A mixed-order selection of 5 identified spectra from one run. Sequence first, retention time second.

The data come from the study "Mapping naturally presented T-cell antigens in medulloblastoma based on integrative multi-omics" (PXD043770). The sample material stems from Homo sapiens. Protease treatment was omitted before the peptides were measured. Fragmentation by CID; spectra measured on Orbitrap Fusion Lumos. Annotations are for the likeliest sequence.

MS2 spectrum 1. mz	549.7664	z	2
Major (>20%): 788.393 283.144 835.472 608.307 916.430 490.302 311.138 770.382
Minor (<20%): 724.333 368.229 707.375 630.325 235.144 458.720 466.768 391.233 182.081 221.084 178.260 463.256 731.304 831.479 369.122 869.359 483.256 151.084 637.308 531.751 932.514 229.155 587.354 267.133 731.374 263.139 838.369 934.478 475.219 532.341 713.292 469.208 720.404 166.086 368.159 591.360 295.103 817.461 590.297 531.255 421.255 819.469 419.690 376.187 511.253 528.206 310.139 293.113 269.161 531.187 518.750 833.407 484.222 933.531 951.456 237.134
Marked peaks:
| m/z | ion |
|---|---|
| 788.393 | y7 |
| 283.144 | a2 |
| 311.138 | b2 |
| 770.382 | y7-H2O |
| 368.229 | y3 |
| 630.325 | y5 |
| 731.304 | b6 |
| 483.256 | y4 |
| 731.374 | y6 |
| 475.219 | b8-H2O++ |
| 713.292 | b6-H2O |
| 469.208 | b4 |
| 368.159 | b3 |
| 269.161 | y2 |
| 484.222 | b8++ |
| 951.456 | y8 |
| 237.134 | internal-VH |
Peptide: FYGTFDVHL
Posterior probability: 0.99
Likely interfering peptide: VYKVPPFTF/2 at m/z 549.31, with y1 166.086, b2 263.139, y2 267.133, b3 391.233, b4 490.302, y4 511.253, b5 587.354, y5 608.307, y6 707.375, b7 831.479, y7 835.472
RT (min): 73.3

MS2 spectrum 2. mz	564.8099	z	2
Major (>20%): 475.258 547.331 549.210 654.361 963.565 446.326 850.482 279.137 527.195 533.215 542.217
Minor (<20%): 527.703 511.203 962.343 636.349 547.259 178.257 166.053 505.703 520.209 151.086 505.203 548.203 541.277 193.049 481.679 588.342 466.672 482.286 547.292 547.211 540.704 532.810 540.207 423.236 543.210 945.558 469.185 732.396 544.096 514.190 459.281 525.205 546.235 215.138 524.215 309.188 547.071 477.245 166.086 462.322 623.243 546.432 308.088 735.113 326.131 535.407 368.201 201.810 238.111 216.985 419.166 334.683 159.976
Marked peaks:
| m/z | ion |
|---|---|
| 475.258 | y4 |
| 654.361 | b6 |
| 963.565 | b9 |
| 850.482 | b8 |
| 279.137 | y2 |
| 636.349 | b6-H2O |
| 166.053 | y1 |
| 541.277 | b5 |
| 588.342 | y5 |
| 532.810 | parent-CH4SO++ |
| 945.558 | b9-H2O |
| 732.396 | y7 |
| 215.138 | y2-CH4SO |
Peptide: IPWGSIPVLM[+15.9949]
Posterior probability: 0.99
RT (min): 88.9

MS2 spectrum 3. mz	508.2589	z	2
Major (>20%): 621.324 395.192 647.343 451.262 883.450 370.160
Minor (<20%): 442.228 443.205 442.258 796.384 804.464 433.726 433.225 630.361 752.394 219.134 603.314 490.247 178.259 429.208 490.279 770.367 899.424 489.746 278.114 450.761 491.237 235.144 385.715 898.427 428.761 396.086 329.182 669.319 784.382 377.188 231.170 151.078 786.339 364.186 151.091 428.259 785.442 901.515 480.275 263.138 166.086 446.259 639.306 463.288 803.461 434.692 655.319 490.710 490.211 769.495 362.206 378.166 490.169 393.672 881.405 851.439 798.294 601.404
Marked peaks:
| m/z | ion |
|---|---|
| 621.324 | b6 |
| 395.192 | y3 |
| 603.314 | b6-H2O |
| 278.114 | internal-YN |
| 235.144 | a2 |
| 898.427 | b8 |
| 784.382 | b7 |
| 364.186 | b3 |
| 263.138 | b2 |
| 378.166 | y3-NH3 |
| 881.405 | b8-NH3 |
Peptide: VYTSGIYNV
Posterior probability: 0.99
RT (min): 59.5

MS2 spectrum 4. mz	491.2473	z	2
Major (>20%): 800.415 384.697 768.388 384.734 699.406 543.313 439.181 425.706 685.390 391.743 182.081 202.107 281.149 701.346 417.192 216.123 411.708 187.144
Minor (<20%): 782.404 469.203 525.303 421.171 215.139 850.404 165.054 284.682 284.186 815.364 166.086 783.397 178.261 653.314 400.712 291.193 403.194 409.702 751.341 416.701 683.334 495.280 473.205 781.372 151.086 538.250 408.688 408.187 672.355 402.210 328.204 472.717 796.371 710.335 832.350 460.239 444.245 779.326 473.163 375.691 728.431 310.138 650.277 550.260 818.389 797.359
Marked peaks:
| m/z | ion |
|---|---|
| 800.415 | b8 |
| 543.313 | b6 |
| 439.181 | y3 |
| 182.081 | y1 |
| 782.404 | b8-H2O |
| 525.303 | b6-H2O |
| 421.171 | y3-H2O |
| 781.372 | y7 |
| 538.250 | y4 |
| 672.355 | b7 |
| 710.335 | y6 |
| 444.245 | b5 |
| 310.138 | y2 |
Peptide: TVATAVEQY
Posterior probability: 0.99
RT (min): 48.3

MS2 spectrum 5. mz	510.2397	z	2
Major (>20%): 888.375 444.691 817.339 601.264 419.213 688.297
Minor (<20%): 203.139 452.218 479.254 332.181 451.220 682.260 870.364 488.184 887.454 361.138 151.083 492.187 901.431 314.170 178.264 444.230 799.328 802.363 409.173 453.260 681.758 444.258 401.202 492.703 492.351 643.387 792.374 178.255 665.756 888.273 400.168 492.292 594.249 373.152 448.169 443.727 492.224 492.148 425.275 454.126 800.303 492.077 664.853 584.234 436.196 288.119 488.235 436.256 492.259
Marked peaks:
| m/z | ion |
|---|---|
| 888.375 | b8 |
| 817.339 | b7 |
| 601.264 | b5 |
| 419.213 | y4 |
| 688.297 | b6 |
| 203.139 | y2 |
| 332.181 | y3 |
| 870.364 | b8-H2O |
| 488.184 | b4 |
| 314.170 | y3-H2O |
| 799.328 | b7-H2O |
| 401.202 | y4-H2O |
| 373.152 | b3 |
| 584.234 | b5-NH3 |
| 288.119 | internal-SEA |
Peptide: M[+15.9949]PQDLSEAL
Posterior probability: 0.99
RT (min): 58.1